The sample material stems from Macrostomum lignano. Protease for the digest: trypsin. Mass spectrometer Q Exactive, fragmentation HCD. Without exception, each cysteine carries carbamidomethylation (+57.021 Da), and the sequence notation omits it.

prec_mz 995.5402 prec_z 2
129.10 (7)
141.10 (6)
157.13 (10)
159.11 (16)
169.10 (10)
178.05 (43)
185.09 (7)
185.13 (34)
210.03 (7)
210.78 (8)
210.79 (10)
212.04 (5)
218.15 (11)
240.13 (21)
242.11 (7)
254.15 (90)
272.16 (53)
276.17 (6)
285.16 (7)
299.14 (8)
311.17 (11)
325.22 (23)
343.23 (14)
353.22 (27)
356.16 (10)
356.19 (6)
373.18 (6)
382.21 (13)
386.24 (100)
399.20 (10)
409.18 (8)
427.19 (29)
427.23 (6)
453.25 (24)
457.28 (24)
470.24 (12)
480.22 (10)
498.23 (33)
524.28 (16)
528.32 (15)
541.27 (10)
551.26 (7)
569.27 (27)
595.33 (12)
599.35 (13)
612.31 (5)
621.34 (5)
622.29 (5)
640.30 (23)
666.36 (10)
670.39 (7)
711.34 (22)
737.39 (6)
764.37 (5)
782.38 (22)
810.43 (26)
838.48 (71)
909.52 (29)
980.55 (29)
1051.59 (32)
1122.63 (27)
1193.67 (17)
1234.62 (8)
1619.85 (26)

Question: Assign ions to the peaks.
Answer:
386.24  y4
254.15  b3-H2O
838.48  y10
272.16  b3
185.13  b2
1051.59  y13
980.55  y12
909.52  y11
427.19  int(PSGGGA)
353.22  b4-H2O
1122.63  y14
810.43  y21 2+
1619.85  y21
457.28  y5
453.25  int(PAAAAA)
240.13  int(AAP)
1193.67  y15
528.32  y6
382.21  int(PAAAA)
599.35  y7
218.15  y2
311.17  int(AAAP)
157.13  a2
169.10  int(AP)
356.16  int(PSGGG)
299.14  int(PSGG)
242.11  int(PSG)
285.16  int(AAAA)
129.10  y1-H2O
185.09  int(PS)
670.39  y8
141.10  int(AP-CO)

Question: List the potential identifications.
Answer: {"LASVPSGGGAAAAAAPAAAAAPAAK": "99%"}

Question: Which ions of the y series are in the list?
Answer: y2, y4, y5, y6, y7, y8, y10, y11, y12, y13, y14, y15 and y21.

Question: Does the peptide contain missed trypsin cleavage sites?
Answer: None.